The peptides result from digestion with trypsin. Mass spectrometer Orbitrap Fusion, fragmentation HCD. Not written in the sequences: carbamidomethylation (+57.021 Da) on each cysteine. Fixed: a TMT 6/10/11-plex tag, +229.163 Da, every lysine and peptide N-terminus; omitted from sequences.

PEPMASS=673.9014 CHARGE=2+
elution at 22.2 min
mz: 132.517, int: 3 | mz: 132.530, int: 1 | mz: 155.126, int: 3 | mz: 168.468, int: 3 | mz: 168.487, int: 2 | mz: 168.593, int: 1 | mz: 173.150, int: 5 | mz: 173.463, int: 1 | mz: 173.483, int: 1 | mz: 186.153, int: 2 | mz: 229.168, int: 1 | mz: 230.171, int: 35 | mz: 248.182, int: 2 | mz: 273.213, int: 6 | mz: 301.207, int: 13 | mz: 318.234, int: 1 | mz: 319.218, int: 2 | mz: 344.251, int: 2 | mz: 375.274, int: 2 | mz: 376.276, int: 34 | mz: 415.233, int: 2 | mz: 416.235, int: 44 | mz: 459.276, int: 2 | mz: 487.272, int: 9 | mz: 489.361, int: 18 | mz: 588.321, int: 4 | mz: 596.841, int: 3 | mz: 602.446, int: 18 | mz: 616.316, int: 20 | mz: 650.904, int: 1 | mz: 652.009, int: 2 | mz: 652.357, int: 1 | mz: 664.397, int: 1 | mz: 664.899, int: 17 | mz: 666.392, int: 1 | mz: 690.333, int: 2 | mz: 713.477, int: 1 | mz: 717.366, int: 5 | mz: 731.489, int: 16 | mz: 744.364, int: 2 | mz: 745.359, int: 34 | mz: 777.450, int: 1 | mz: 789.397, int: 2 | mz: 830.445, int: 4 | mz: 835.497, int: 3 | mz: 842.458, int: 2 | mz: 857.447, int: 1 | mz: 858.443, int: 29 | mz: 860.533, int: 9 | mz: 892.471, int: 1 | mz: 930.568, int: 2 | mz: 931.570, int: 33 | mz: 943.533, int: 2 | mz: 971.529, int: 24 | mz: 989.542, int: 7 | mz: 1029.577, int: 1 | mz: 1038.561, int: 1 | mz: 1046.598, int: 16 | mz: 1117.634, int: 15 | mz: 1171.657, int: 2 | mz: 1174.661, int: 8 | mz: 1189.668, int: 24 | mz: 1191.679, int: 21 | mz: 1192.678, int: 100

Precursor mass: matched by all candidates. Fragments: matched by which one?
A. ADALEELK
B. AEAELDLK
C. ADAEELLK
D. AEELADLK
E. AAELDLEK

C

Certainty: 99%
Peak annotations: b2 (416.24), intact tag (230.17), b5 (745.36), y1 (376.28), y6 (931.57), b6 (858.44), b7 (971.53), b4 (616.32), y2 (489.36), y3 (602.45), precursor-H2O++ (664.90), y4 (731.49), y7 (1046.60), b1 (301.21), y5 (860.53), b3 (487.27), a1 (273.21), a5 (717.37), a6 (830.45), a4 (588.32), a7 (943.53), a3 (459.28), y4-H2O (713.48), y7-NH3 (1029.58)